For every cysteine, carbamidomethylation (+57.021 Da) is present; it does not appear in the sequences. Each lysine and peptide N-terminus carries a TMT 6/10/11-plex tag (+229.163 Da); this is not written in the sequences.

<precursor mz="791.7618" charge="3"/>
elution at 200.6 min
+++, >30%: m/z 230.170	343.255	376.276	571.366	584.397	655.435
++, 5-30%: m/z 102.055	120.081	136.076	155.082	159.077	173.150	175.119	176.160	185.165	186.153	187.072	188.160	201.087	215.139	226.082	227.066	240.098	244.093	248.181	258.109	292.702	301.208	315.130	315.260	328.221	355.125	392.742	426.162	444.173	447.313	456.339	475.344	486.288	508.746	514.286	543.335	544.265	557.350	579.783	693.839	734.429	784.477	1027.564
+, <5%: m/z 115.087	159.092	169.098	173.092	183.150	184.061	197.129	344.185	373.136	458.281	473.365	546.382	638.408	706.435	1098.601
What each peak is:
- 376.28: y1
- 475.34: y2
- 546.38: y3
- 344.19: b4++
- 508.75: b7++
- 544.27: b8++
- 579.78: b9++
- 693.84: b11++
- 102.06: immonium E
- 230.17: whole tag
Possible peptides:
1. RDADEAEAAVEAVAEAAVK (confidence 90%)
Monoisotopic mass: 2372.2589 Da | Precursor error: +2.0 ppm | Backbone bonds with an ion: 8 of 18 | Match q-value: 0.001 | Protein match: Uncharacterized protein (EMIHUDRAFT_453644, R1BB58) | Position in protein: 134-152 | Organism: Emiliania huxleyi | Residues whose order the peaks leave open: R1-D4, E5-E7, V10-E11, A12-A16

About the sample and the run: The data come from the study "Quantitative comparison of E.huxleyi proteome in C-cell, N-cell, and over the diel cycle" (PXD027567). The analysed material came from Emiliania huxleyi. Quantitative TMT proteomics of whole-cell Emiliania huxleyi proteome over a 24 hour light/dark cycle, and comparing calcifying C-cells with non-calcifying N-cells. The design samples time points across the diel cycle. Proteins were proteolysed with trypsin. Spectra were recorded on Q Exactive HF using HCD fragmentation.